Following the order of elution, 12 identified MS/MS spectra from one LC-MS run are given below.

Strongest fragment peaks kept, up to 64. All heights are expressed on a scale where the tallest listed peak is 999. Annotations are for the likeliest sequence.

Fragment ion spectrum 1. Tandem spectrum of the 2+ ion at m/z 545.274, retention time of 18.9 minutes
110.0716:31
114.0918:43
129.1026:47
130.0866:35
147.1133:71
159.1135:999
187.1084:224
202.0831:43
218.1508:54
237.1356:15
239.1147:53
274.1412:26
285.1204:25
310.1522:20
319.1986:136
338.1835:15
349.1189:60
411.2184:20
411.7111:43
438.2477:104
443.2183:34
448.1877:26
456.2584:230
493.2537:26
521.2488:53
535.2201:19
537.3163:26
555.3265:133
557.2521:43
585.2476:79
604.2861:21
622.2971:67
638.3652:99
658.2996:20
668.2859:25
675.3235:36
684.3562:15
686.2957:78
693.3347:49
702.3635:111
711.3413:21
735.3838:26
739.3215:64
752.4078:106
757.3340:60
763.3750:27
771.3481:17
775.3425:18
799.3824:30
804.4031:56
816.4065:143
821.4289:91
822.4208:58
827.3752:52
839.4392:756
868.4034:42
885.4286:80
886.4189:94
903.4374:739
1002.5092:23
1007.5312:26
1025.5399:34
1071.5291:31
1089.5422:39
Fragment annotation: {"imm(H)": 110.0716, "y1-H2O": 129.1026, "y1-NH3": 130.0866, "y1": 147.1133, "a2": 159.1135, "b2": 187.1084, "internal SN": 202.0831, "y2": 218.1508, "internal VH": 237.1356, "internal HT": 239.1147, "b3": 274.1412, "internal HTA": 310.1522, "y3": 319.1986, "internal VHT": 338.1835, "internal SNM(ox)": 349.1189, "y4-H2O": 438.2477, "y8-H2O 2+": 443.2183, "internal VSNM(ox)": 448.1877, "y4": 456.2584, "b5": 535.2201, "y5-H2O": 537.3163, "y5": 555.3265, "y6-CH4SO": 638.3652, "y6-H2O": 684.3562, "y6": 702.3635, "y7-CH4SO": 752.4078, "b7": 771.3481, "y7-NH3": 799.3824, "y7": 816.4065, "y8-CH4SO": 839.4392, "y8-H2O": 885.4286, "y8-NH3": 886.4189, "y8": 903.4374, "y9": 1002.5092, "precursor": 1089.5422}
Possible identities: {"SVSNM(ox)VHTAK": "99%"}
Explained intensity: 79% | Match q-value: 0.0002

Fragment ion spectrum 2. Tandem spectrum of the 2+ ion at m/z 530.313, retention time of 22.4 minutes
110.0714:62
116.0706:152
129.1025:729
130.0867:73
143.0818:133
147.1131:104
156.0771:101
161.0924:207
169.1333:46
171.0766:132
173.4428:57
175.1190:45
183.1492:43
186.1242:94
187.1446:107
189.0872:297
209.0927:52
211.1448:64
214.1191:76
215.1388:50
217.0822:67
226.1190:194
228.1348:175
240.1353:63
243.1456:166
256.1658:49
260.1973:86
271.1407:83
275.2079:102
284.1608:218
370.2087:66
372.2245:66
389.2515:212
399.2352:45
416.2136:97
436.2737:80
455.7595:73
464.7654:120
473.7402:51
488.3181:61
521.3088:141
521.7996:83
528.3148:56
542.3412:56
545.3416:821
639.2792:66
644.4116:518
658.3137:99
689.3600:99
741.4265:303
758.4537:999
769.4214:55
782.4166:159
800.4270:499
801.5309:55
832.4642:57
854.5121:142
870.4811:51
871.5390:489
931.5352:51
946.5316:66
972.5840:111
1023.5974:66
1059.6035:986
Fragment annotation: {"y1-H2O": 129.1025, "y1-NH3": 130.0867, "y1": 147.1131, "a2": 161.0924, "b2-H2O": 171.0766, "internal NV-CO": 186.1242, "internal TL-CO": 187.1446, "b2": 189.0872, "internal NV": 214.1191, "internal TL": 215.1388, "internal LN": 228.1348, "internal NK": 243.1456, "internal VGV": 256.1658, "internal NVG": 271.1407, "y2": 275.2079, "b3-H2O": 284.1608, "internal NVGV": 370.2087, "y3-NH3": 372.2245, "y3": 389.2515, "internal GVNK": 399.2352, "b4": 416.2136, "y8 2+": 436.2737, "y4": 488.3181, "precursor-H2O 2+": 521.3088, "precursor-NH3 2+": 521.7996, "y5-NH3": 528.3148, "y5": 545.3416, "y6": 644.4116, "y7-NH3": 741.4265, "y7": 758.4537, "y8-NH3": 854.5121, "y8": 871.5390, "y9": 972.5840}
Possible identities: {"STLNVGVNKK": "99%"}
Explained intensity: 65% | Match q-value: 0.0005

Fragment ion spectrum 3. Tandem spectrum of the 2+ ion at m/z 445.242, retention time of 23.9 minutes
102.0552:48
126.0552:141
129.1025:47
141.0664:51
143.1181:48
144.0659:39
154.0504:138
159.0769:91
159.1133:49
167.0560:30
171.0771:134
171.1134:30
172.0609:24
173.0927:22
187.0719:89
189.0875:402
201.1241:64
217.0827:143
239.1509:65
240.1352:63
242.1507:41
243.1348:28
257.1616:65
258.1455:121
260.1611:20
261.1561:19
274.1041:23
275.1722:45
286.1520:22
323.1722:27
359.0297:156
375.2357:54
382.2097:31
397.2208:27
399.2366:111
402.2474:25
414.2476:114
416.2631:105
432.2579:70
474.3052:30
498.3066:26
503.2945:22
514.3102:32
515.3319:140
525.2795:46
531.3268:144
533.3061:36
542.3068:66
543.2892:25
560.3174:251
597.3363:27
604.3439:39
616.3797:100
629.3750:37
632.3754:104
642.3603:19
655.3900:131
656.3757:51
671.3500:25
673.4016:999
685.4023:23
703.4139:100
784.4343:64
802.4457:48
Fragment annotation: {"imm(E)": 102.0552, "internal GT-H2O": 141.0664, "internal GT": 159.0769, "internal EG": 187.0719, "a2": 189.0875, "internal TV": 201.1241, "b2": 217.0827, "internal GTV-H2O": 240.1352, "y2-H2O": 242.1507, "y2-NH3": 243.1348, "internal GTV": 258.1455, "y2": 260.1611, "b3": 274.1041, "y3-NH3": 399.2366, "internal GTVR": 414.2476, "y3": 416.2631, "y4-NH3": 498.3066, "y4": 515.3319, "y5": 616.3797, "y6-H2O": 655.3900, "y6-NH3": 656.3757, "y6": 673.4016, "y7-H2O": 784.4343, "y7": 802.4457}
Possible identities: {"SEGTVRQI": "99%"}
Explained intensity: 57% | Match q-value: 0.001

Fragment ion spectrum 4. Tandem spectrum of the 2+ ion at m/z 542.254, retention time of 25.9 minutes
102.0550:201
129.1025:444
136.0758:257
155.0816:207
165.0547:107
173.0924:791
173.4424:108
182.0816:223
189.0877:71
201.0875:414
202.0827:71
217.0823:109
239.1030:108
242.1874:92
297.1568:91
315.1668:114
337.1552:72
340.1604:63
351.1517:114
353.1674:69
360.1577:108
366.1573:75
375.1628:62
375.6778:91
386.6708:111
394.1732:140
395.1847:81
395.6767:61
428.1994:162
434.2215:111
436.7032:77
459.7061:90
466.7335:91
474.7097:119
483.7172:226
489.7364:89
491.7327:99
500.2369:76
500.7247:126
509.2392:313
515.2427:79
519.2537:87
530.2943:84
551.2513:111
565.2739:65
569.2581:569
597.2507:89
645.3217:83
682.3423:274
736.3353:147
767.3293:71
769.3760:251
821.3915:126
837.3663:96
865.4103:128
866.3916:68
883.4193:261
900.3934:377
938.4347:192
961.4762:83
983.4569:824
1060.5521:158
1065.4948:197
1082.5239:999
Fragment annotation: {"imm(E)": 102.0550, "imm(Y)": 136.0758, "a2": 173.0924, "y1": 182.0816, "b2": 201.0875, "y2": 239.1030, "internal NSL-H2O": 297.1568, "internal NSL": 315.1668, "b5": 515.2427, "y5-H2O": 551.2513, "y5": 569.2581, "y6": 682.3423, "y7": 769.3760, "y8-H2O": 865.4103, "y8-NH3": 866.3916, "y8": 883.4193}
Possible identities: {"AENSLKSDGY": "99%"}
Explained intensity: 34% | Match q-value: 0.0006

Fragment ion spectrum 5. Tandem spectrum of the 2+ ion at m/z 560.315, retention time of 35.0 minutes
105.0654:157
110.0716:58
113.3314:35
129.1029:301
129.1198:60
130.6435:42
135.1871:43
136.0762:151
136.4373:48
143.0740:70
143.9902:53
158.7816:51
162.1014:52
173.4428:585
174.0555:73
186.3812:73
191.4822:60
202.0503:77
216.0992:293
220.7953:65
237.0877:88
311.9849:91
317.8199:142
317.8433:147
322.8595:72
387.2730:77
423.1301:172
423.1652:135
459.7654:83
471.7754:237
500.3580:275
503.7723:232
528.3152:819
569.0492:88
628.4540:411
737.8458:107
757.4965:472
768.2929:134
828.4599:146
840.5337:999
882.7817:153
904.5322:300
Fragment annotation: {"b2": 216.0992, "y3": 387.2730, "y4": 500.3580, "precursor-CH4SO 2+": 528.3152, "y5": 628.4540, "y6": 757.4965, "y7-CH4SO": 840.5337, "y7": 904.5322}
Possible identities: {"SQM(ox)EKIVRI": "99%"}
Explained intensity: 47% | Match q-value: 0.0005

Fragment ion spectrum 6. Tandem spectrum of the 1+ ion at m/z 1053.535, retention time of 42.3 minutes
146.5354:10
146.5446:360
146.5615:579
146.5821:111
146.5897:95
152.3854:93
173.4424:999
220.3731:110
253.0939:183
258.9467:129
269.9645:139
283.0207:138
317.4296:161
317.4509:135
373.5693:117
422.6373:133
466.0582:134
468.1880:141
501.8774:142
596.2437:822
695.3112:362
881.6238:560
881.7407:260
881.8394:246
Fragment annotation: {"b4": 468.1880, "b5": 596.2437, "b6": 695.3112}
Possible identities: {"SQHDQVNLL": "90%"}
Explained intensity: 22% | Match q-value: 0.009

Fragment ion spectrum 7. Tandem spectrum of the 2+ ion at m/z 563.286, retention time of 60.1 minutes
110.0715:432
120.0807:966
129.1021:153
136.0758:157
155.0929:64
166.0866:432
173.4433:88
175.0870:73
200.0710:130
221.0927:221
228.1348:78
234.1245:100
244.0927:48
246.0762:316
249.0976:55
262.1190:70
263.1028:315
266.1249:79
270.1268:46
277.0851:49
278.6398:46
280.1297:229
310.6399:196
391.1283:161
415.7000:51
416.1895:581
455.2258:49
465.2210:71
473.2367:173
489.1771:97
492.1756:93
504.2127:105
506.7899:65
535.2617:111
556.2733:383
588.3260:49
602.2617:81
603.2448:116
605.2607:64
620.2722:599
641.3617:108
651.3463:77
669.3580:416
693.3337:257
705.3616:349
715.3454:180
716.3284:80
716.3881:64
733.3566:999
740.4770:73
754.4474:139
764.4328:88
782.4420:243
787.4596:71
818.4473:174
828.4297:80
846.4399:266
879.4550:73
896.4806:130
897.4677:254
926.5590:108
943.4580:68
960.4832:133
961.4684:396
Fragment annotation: {"imm(F)": 120.0807, "y1": 166.0866, "internal LN": 228.1348, "internal NE": 244.0927, "y2-H2O": 262.1190, "y2-NH3": 263.1028, "internal EM(ox)": 277.0851, "y2": 280.1297, "b5 2+": 310.6399, "internal NEM(ox)": 391.1283, "b4-H2O": 455.2258, "b4": 473.2367, "internal TNEM(ox)": 492.1756, "internal NEM(ox)L": 504.2127, "b5-CH4SO": 556.2733, "b5-H2O": 602.2617, "b5-NH3": 603.2448, "b5": 620.2722, "b6-CH4SO": 669.3580, "a6": 705.3616, "b6-H2O": 715.3454, "b6-NH3": 716.3284, "b6": 733.3566, "b7-CH4SO": 782.4420, "a7": 818.4473, "b7-H2O": 828.4297, "b7": 846.4399, "b8-CH4SO": 896.4806, "b8-NH3": 943.4580, "b8": 960.4832}
Possible identities: {"KTNEM(ox)LLNF": "99%"}
Explained intensity: 60% | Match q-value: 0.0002

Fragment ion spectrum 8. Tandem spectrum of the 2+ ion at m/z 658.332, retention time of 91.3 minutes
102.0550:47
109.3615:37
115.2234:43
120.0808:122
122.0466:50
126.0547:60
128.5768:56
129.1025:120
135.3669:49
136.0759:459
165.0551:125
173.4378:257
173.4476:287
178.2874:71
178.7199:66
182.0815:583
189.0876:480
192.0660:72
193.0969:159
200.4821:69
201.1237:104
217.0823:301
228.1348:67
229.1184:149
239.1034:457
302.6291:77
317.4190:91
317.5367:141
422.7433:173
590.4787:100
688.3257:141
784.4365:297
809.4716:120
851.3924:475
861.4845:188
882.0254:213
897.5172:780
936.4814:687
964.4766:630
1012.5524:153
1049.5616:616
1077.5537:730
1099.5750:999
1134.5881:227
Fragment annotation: {"imm(E)": 102.0550, "imm(Y)": 136.0759, "y1": 182.0815, "a2": 189.0876, "internal DI-CO": 201.1237, "b2": 217.0823, "internal DI": 229.1184, "y2": 239.1034, "b6": 688.3257, "y6": 784.4365, "b7": 851.3924, "y7": 897.5172, "a8": 936.4814, "b8": 964.4766, "y8": 1012.5524, "a9": 1049.5616, "b9": 1077.5537, "y9": 1099.5750, "b10": 1134.5881}
Possible identities: {"SESDIRYLLGY": "99%"}
Explained intensity: 75% | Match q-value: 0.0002

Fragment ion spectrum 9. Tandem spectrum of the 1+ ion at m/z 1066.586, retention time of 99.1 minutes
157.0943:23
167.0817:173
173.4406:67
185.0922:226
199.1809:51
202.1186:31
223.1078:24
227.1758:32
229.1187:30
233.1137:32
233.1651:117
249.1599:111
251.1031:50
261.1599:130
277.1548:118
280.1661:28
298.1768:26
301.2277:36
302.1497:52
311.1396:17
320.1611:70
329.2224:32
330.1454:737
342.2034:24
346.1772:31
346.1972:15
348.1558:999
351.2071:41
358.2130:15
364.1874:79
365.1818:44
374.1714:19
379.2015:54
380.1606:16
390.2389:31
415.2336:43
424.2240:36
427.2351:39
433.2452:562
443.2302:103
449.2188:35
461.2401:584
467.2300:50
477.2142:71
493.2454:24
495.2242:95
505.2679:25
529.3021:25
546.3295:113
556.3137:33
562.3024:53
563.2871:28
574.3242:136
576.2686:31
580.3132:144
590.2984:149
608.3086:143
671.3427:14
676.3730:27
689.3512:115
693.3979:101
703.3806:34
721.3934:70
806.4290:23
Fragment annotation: {"y2": 233.1137, "a2": 233.1651, "b2": 261.1599, "y3": 346.1972, "b3": 358.2130, "b4-H2O": 427.2351, "a5": 580.3132, "b5-H2O": 590.2984, "b5": 608.3086, "a6": 693.3979, "b6-H2O": 703.3806, "b6": 721.3934, "y7": 806.4290}
Possible identities: {"FLPSYIIDV": "90%"}
Explained intensity: 16% | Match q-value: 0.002

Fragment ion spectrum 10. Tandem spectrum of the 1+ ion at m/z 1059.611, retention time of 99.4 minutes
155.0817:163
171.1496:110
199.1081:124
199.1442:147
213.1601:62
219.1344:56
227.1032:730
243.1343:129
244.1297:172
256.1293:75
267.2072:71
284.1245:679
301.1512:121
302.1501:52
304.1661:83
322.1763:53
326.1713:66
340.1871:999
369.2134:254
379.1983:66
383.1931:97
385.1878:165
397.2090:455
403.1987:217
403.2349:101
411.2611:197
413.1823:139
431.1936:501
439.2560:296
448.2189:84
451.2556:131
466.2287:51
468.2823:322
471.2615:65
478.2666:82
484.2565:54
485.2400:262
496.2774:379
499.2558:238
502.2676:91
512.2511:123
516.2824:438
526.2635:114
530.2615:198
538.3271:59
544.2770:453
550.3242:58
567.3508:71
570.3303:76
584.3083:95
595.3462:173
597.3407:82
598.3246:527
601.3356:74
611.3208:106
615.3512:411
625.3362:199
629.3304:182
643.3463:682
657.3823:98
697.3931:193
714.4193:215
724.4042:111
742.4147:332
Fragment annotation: {"a2": 171.1496, "b2": 199.1442, "y2": 219.1344, "b4": 403.2349, "a6": 601.3356, "b6-H2O": 611.3208, "b6": 629.3304, "y6": 657.3823, "a7": 714.4193, "b7-H2O": 724.4042, "b7": 742.4147}
Possible identities: {"VVFGPELVSL": "90%"}
Explained intensity: 12% | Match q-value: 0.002

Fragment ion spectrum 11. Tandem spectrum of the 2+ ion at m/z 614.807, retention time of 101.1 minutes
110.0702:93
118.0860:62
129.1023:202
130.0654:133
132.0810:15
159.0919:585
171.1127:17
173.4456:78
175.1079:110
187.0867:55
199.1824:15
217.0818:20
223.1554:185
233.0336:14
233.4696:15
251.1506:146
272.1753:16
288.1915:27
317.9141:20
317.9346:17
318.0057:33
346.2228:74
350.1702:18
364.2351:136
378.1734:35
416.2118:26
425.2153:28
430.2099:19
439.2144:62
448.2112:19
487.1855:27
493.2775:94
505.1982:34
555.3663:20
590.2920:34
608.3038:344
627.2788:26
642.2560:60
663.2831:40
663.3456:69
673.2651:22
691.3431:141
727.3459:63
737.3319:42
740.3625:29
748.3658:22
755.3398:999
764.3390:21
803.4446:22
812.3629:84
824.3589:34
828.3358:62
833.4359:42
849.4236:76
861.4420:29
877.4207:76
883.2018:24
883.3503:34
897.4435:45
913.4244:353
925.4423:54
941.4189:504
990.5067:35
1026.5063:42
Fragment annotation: {"imm(H)": 110.0702, "y1": 118.0860, "imm(W)": 159.0919, "internal LG": 171.1127, "y2": 175.1079, "a2": 223.1554, "b2": 251.1506, "y3": 288.1915, "b3-H2O": 346.2228, "b3": 364.2351, "b6 2+": 378.1734, "b4": 493.2775, "internal IEDM(ox)": 505.1982, "b5-H2O": 590.2920, "b5": 608.3038, "b6-CH4SO": 691.3431, "a6": 727.3459, "b6-H2O": 737.3319, "b6": 755.3398, "b7-CH4SO": 877.4207, "a7": 913.4244, "b7": 941.4189, "b8-CH4SO": 990.5067}
Possible identities: {"HIIEDM(ox)WLGV": "99%"}
Explained intensity: 71% | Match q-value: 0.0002

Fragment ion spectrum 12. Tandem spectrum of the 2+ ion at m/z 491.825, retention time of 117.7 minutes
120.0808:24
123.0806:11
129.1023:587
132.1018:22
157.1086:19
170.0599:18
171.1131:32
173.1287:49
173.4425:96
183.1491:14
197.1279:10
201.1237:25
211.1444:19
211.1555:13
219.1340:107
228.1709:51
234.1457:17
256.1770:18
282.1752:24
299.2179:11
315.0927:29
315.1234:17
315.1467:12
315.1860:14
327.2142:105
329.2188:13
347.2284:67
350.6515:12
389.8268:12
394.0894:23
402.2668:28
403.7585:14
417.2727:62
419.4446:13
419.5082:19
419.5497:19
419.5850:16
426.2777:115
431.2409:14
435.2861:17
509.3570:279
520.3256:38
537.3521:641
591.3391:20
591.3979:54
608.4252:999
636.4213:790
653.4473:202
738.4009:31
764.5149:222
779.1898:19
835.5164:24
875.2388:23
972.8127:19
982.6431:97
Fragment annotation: {"y1": 132.1018, "internal VA": 171.1131, "internal PL-CO": 183.1491, "y2-H2O": 201.1237, "internal PL": 211.1444, "y2": 219.1340, "internal VK": 228.1709, "b2": 256.1770, "a3": 299.2179, "b3": 327.2142, "y3-H2O": 329.2188, "y3": 347.2284, "b8-H2O 2+": 417.2727, "b8 2+": 426.2777, "a5": 509.3570, "b5-NH3": 520.3256, "b5": 537.3521, "a6": 608.4252, "b6": 636.4213, "b7": 764.5149, "precursor": 982.6431}
Possible identities: {"RVAPLVKSL": "99%"}
Explained intensity: 71% | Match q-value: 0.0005

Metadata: The sample derives from Homo sapiens. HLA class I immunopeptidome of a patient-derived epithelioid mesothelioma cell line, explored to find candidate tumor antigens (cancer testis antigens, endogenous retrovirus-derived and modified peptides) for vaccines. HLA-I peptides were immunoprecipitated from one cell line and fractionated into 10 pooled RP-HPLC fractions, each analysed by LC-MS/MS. Digestion protocol: none (no protease). Mass spectrometer used: Orbitrap Fusion.